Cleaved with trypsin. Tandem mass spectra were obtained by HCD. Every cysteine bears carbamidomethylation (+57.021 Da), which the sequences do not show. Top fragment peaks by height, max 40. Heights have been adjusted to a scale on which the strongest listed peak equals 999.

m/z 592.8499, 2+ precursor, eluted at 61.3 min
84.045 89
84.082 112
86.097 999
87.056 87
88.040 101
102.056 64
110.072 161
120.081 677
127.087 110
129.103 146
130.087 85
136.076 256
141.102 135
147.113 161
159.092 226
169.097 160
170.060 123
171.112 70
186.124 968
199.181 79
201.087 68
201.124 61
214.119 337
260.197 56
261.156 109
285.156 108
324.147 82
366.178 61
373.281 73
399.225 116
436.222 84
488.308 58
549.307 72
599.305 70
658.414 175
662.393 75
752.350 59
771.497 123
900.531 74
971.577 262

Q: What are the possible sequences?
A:
#1 NVAEIGLDILK [very strong]

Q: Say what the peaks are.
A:
147.113	y1
260.197	y2
373.281	y3
488.308	y4
658.414	y6
771.497	y7
971.577	y9
214.119	b2
285.156	b3
129.103	y1-H2O
130.087	y1-NH3
87.056	a1
186.124	a2
171.112	int(VA)
201.087	int(AE)
399.225	int(IGLD)
84.045	immonium E-H2O
84.082	immonium K-NH3
86.097	immonium L/I
88.040	immonium D
102.056	immonium E

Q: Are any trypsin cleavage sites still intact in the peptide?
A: None were missed.